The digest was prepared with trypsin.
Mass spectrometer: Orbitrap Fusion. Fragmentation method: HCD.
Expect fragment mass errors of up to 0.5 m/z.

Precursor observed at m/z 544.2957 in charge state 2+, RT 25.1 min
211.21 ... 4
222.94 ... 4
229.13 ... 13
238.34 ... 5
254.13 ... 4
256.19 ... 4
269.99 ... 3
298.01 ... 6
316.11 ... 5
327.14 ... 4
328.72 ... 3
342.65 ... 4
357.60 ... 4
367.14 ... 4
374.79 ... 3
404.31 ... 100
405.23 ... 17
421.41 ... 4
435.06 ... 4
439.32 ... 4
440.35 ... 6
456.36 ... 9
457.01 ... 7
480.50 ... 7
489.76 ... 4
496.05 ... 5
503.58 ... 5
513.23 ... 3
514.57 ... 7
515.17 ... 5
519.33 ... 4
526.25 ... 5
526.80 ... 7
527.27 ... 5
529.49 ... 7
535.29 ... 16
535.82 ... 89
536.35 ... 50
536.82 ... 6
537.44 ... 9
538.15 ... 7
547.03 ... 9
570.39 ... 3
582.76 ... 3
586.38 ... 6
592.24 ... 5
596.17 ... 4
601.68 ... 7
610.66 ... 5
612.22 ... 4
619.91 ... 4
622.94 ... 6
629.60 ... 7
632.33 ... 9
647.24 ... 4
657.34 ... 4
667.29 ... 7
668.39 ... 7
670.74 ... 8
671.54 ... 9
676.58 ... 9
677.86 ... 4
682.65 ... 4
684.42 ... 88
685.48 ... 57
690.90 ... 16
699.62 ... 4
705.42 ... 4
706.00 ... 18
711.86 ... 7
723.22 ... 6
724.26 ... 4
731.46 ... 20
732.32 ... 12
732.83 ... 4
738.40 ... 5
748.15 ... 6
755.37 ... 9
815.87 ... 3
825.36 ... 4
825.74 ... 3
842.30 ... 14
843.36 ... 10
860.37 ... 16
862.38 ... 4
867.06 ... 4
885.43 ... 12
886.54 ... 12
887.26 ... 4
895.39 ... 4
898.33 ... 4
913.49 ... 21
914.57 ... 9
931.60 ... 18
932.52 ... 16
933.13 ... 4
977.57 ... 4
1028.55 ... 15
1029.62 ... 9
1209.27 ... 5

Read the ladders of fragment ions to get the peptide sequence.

Precursor (2+) at m/z 544.2957: neutral mass 1086.577 Da.

y series, read from the C-terminus, starting from water plus a proton (19.018):
y? 404.31: +385.29 = an unread stretch
y? 519.33: +115.02 = D
y? 632.33: +113.00 = L/I
y? 731.46: +99.13 = V
y? 860.37: +128.91 = E
y? 931.60: +71.23 = A
Interval from the last y ion to the full peptide (MH+): 155.98 = R

Take a proton (1.007) as the start and read the b series from the N-terminus:
b? 456.36: +455.35 = an unread stretch
b? 684.42: +228.06 = maybe D + L/I, or E + V, or M + P, or N + N; order not shown
b? 755.37: +70.95 = A
b? 913.49: +158.12 = maybe A + S, or G + T; order not shown
Subtracting water and the last b ion from MH+: 156.08 = R

So far the sequence reads RAEVLDA[158.12 Da]R, with masses in place of the unread parts. Read L as L or I.

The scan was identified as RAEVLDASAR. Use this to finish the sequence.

SA accounts for the 158.12 gap (calc. 158.069).
Total: 1086.578 Da calculated, 1086.577 Da from the precursor.

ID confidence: confident
Peak labels: b2-NH3 211.21; y2-NH3 229.13; y4 404.31; y4 iso1 405.23; b4-NH3 439.32; b4 456.36; y5 519.33; precursor-H2O^2+ 535.29; y6 632.33; b6-NH3 667.29; b6 684.42; y7 731.46; y7 iso1 732.32; b7-NH3 738.40; b7 755.37; b8-NH3 825.36; y8 860.37; b9 913.49; b9 iso1 914.57; y9 931.60